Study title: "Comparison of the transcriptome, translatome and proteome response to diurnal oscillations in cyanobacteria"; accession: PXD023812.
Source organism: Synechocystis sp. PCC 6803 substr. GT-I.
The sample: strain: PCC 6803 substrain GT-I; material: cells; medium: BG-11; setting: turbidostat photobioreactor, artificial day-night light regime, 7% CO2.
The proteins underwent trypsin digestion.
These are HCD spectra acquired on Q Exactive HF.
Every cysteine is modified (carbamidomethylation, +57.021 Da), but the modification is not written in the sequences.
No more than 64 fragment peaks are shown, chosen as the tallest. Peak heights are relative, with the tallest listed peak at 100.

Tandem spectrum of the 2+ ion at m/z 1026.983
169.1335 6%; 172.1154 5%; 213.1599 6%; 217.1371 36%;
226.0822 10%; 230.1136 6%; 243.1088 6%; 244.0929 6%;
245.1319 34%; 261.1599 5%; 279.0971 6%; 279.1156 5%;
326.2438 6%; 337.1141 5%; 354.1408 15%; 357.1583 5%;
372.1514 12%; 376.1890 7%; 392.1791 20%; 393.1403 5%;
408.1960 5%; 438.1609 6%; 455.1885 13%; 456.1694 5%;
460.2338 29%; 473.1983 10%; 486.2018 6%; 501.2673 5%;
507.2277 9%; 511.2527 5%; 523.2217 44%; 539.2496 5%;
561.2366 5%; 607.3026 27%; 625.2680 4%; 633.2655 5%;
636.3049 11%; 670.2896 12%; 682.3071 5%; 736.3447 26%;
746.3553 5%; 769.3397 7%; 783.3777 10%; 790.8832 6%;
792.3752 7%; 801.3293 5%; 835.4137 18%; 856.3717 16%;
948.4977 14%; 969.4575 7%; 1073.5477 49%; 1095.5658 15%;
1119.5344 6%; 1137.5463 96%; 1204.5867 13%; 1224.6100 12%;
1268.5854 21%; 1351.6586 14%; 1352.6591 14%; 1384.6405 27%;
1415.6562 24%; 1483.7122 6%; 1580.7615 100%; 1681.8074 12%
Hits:
1) ENQTPVCEFLVEFPGMR, probability 99%
Formula: C90H137N23O28S2; Calculated mass: 2051.9445 Da; Explained intensity: 41%; Source protein: Thylakoid-associated single-stranded DNA-binding protein slr1034 (slr1034, P73145); Protein positions: 21-37; Organism: Synechocystis sp.
Annotated peaks: 226.0822 b2-H2O, 244.0929 b2, 354.1408 b3-H2O, 357.1583 int(PVC), 372.1514 b3, 376.1890 int(VEF), 455.1885 b4-H2O, 456.1694 b4-NH3, 460.2338 y4, 473.1983 b4, 486.2018 int(PVCE), 607.3026 y5, 736.3447 y6, 746.3553 int(PVCEFL), 790.8832 y13^2, 835.4137 y7, 948.4977 y8, 1095.5658 y9, 1224.6100 y10, 1384.6405 y11, 1483.7122 y12, 1580.7615 y13, 1681.8074 y14